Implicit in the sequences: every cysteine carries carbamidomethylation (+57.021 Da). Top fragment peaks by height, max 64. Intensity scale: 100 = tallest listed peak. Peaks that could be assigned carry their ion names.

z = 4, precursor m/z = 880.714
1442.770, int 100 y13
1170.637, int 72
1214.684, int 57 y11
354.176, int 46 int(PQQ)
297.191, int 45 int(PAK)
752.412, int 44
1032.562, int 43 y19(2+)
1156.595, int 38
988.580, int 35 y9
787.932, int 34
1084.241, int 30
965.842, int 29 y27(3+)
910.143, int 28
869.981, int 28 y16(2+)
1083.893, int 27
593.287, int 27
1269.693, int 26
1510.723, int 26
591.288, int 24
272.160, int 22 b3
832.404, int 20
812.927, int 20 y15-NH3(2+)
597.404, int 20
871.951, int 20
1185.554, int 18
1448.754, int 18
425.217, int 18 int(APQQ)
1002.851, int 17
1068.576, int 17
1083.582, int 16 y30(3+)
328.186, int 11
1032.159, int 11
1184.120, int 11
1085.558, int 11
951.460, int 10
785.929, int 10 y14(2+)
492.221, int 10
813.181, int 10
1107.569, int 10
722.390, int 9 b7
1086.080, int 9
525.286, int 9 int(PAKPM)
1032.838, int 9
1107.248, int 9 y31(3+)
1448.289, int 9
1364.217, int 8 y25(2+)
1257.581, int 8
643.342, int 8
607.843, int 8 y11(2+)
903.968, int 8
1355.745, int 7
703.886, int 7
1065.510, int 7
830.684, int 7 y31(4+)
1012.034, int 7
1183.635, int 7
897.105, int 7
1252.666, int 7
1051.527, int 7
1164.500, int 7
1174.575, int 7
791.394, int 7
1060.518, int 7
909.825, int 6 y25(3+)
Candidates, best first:
* TVAPQQPAPQHTEAPVEPAKPMPEPSLFQGLVK, probability 0.90
Modified residues: none
Chemical formula: C159H251N41O47S
Share of listed intensity explained: 42%
Bonds covered: 11 of 32
Species: Pseudomonas aeruginosa
Observed mass: 3518.827 Da
Order not fixed by the main ion series: T1-V2, P4-Q6, P9-A14, P15-E17, P18-A19, P21-M22, P23-E24, P25-K33
Apparently also in the isolation window: ADAPHVSDEELPVLLR/2 at m/z 880.97, with b5 at 492.221; b6 at 591.288; y5 at 597.404; y10 at 1170.637

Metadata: Sampled organism(s): Pseudomonas aeruginosa PAO1. The study asks how Pseudomonas aeruginosa changes its proteome when it senses siderophores made by other microbes (xenosiderophores). PAO1 was grown under iron starvation with or without different xenosiderophores, and cell lysates were analysed by shotgun proteomics in biological triplicates. Conditions of this sample: strain: PAO1; material: cell lysate; medium: iron-starvation medium. The protease here was trypsin. For these measurements the instrument was Q Exactive.